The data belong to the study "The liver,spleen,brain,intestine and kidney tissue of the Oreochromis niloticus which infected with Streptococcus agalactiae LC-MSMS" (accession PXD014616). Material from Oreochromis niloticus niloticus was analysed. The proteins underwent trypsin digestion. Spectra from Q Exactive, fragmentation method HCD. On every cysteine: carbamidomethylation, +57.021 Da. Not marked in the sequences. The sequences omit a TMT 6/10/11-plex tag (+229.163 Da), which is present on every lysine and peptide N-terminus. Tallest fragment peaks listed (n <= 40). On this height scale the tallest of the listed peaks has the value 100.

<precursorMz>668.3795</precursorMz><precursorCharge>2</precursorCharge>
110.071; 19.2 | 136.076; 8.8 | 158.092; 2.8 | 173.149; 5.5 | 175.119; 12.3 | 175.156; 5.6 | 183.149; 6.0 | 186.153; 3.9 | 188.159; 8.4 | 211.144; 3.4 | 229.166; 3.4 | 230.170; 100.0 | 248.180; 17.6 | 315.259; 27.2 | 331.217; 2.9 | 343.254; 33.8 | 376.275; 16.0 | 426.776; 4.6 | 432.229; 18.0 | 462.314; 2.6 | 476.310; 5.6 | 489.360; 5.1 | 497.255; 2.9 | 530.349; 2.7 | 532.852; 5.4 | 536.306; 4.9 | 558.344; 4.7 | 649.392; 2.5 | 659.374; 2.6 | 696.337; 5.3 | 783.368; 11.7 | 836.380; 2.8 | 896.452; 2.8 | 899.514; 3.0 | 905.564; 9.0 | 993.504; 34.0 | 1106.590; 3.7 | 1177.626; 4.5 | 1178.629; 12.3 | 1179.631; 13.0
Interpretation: TNIINNVYR [high]
Mods: only the fixed ones
Chemical formula: C56[13C]4H99N16[15N]O17
Monoisotopic mass: 1334.7509 Da
Share of listed intensity explained: 32%
Cleavages seen: 4 of 8
Neutral mass: 1334.744 Da
Peak assignments: {"cleaved tag": 230.170, "y1+": 175.119, "imm Y": 136.076, "b3+": 558.344, "b6+": 899.514, "b1+": 331.217, "y1-NH3+": 158.092, "a3+": 530.349, "precursor-H2O++": 659.374}